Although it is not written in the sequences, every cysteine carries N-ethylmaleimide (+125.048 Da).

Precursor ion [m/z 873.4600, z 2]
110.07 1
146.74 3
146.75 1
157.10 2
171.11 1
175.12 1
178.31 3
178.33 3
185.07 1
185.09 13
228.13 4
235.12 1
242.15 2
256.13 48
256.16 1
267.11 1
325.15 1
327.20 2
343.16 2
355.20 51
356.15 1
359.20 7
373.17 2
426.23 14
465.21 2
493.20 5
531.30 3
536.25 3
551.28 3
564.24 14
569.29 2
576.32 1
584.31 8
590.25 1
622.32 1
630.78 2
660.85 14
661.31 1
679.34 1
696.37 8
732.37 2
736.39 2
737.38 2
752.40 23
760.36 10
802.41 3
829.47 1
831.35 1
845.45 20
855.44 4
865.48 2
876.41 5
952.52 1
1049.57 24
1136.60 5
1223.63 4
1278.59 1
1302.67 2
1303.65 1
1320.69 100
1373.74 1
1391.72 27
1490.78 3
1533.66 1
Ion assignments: a2+ (157.10), int(AV) (171.11), y1+ (175.12), b2+ (185.09), a3+ (228.13), int(AAV) (242.15), b3+ (256.13), a4+ (327.20), int(APSS) (343.16), b4+ (355.20), y3+ (359.20), b5+ (426.23), int(PSSPSL) (569.29), y5+ (584.31), y13++ (660.85), b8-H2O+ (679.34), y14++ (696.37), y7+ (752.40), y8+ (865.48), y9+ (952.52), y10+ (1049.57), y11+ (1136.60), y12+ (1223.63), y13-H2O+ (1302.67), y13+ (1320.69), y14+ (1391.72), y15+ (1490.78)
Candidate sequences:
* (+42.01)-AAAVAPSSPSLPAPQPSR, 99%
Mods: acetylation on the N-terminus; Chemical formula: C76H124N22O25; Error: -3.1 ppm; Bond coverage: 13 of 17

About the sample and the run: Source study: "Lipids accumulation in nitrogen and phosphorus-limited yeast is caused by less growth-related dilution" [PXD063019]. The study covers Yarrowia lipolytica and Rhodotorula toruloides. Recorded for this sample: strain: IFO0880; material: cells; method: label-free data-dependent acquisition, Orbitrap Fusion Lumos. Digestion protease: trypsin. Acquired with HCD fragmentation.